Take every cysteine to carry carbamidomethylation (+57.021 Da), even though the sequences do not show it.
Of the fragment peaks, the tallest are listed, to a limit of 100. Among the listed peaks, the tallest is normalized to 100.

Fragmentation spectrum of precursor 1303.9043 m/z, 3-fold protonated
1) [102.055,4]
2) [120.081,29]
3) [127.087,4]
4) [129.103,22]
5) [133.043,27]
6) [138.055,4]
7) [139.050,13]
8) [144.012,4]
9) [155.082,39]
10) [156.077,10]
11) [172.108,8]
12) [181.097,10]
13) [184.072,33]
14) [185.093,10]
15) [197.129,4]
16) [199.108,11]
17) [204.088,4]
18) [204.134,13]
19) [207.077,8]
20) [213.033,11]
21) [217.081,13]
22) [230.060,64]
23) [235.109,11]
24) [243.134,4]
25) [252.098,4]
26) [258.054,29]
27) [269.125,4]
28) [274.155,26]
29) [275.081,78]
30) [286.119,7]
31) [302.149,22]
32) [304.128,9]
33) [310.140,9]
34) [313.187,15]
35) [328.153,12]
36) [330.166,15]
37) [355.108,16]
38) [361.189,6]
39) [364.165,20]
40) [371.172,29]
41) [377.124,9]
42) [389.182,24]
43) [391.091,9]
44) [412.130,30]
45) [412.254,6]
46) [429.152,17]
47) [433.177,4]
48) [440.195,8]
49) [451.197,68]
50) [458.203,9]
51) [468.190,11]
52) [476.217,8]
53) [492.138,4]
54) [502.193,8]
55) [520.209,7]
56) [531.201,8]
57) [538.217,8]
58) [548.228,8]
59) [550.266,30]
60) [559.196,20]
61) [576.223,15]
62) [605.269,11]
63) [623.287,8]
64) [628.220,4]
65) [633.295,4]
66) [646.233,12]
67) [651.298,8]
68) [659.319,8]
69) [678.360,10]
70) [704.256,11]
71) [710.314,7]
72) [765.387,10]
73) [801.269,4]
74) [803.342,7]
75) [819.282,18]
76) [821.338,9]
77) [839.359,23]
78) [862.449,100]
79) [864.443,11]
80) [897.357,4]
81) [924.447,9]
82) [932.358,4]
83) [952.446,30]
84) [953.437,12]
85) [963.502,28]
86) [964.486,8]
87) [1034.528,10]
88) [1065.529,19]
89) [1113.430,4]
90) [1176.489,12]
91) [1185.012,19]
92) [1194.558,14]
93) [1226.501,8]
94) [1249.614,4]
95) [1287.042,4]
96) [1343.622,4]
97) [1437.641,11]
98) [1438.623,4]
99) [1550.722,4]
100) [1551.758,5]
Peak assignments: 204.134: y2, 364.165: y3, 451.197: y4, 550.266: y5, 678.360: y6, 765.387: y7, 862.449: y8, 963.502: y9, 1034.528: y10, 1194.558: y11, 1437.641: y13, 1550.722: y14, 1185.012: y21^2+, 275.081: b2, 429.152: b4, 576.223: b5, 897.357: b8, 1113.430: b10, 1226.501: b11, 129.103: y1-H2O, 710.314: y13-H2O^2+, 1176.489: y21-NH3^2+, 258.054: b2-NH3, 355.108: b3-NH3, 412.130: b4-NH3, 559.196: b5-NH3, 646.233: b6-NH3, 133.043: a1, 548.228: a5, 127.087: PG-CO internal, 155.082: PG internal, 181.097: TP-H2O internal, 185.093: PS internal, 199.108: TP internal, 217.081: SE internal, 235.109: FS internal, 243.134: EI internal, 269.125: NPG internal, 302.149: PGF internal, 310.140: PTE-H2O internal, 313.187: PSK internal, 328.153: PTE internal, 330.166: SEI internal, 389.182: PGFS internal, 391.091: CDD internal, 412.254: PSKV internal, 476.217: PGFSS internal, 492.138: TCDD internal, 623.287: PGFSSF internal, 659.319: PSKVSC internal, 704.256: PTETCD internal, 102.055: imm(E), 120.081: imm(F)
Top hit: CNPGFSSFSEIITTPTETCDDINECATPSKVSCGK - near certain, 99%
Modified residues: only the fixed ones
Calculated mass: 3908.6849 Da
Error: +1.6 ppm
Share of listed intensity explained: 64%
Bonds covered: 19 of 34
Observed mass: 3908.691 Da
Order taken from the database: C1-N2, P3-G4, S6-F8, S9-E10, I12-T14, P15-D21, N23-E24, G34-K35

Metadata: Sampled organism(s): Homo sapiens. Experimental condition: material: primary macrophages; treatment: uninfected; time: 6 h; extract: phosphopeptide enrichment (iron affinity); method: Q Exactive positive DDA top10 HCD, 110 min gradient. For digestion, trypsin was used. Fragmentation used: HCD.